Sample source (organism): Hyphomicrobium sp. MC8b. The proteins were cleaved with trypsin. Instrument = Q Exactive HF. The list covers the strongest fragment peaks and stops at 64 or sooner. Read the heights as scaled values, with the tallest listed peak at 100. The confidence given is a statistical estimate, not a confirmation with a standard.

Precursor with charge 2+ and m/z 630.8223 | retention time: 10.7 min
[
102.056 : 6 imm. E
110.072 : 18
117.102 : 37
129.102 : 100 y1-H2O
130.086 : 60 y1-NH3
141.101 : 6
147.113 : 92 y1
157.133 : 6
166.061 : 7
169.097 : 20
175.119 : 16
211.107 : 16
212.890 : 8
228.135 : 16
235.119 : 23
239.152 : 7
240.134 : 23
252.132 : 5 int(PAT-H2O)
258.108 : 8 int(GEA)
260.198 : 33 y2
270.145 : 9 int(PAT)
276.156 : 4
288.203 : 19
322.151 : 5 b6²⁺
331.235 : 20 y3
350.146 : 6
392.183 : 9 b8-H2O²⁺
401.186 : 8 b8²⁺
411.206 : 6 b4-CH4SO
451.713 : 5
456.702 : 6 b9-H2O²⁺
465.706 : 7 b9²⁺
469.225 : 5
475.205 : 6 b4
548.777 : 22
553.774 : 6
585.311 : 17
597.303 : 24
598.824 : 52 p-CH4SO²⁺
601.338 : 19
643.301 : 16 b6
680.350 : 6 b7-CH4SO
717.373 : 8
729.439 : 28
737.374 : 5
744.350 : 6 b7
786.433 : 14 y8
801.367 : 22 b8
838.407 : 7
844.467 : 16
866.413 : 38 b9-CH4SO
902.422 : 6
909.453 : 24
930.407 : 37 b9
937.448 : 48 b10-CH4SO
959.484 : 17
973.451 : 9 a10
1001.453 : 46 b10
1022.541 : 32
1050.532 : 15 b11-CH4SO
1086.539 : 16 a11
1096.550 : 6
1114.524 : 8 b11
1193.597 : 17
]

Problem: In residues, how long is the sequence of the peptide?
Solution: 12 residues in total.

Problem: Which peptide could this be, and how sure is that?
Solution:
1) M[+15.9949]GRNPATGEAIK (0.99)